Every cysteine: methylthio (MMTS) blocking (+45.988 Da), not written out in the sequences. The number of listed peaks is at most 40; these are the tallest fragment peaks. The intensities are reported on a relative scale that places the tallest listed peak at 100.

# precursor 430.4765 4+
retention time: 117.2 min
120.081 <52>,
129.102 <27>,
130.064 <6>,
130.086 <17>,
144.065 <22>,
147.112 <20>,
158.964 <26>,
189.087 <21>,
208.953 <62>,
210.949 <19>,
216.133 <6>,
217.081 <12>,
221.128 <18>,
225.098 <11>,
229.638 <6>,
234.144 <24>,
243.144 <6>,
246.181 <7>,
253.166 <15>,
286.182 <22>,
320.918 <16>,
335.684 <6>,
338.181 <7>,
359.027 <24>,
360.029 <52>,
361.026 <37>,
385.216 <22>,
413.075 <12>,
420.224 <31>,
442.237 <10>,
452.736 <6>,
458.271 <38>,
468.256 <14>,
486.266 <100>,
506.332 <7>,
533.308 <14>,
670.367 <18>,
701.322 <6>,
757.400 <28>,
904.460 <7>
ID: LRDTIDTFSHIWSK [99%]
PTMs: none
Chemical formula: C78H119N21O23
Monoisotopic mass: 1717.8788 Da
Precursor error: -1.1 ppm
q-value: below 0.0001
Species: Saccharomyces cerevisiae
Order not fixed by the main ion series: L1-D3, I5-T7
Labelled peaks:
486.266 → b4
120.081 → immonium F
458.271 → a4
420.224 → y3
757.400 → y6
129.102 → y1-H2O
234.144 → y2
385.216 → b3
189.087 → int(DT-CO)
147.112 → y1
670.367 → y5
130.086 → y1-NH3
253.166 → b2-NH3
533.308 → y4
468.256 → b4-H2O
217.081 → int(DT)
225.098 → int(SH)
338.181 → int(SHI)
904.460 → y7
452.736 → y7²⁺
335.684 → y5²⁺
216.133 → y2-H2O

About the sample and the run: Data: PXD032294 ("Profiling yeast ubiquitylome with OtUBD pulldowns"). This sample is of Saccharomyces cerevisiae origin. The sample: material: whole cell lysate, affinity pulldown eluate; medium: YPD; time: mid-exponential phase. Cleavage enzyme: trypsin. Measurements were performed with Q Exactive as the instrument.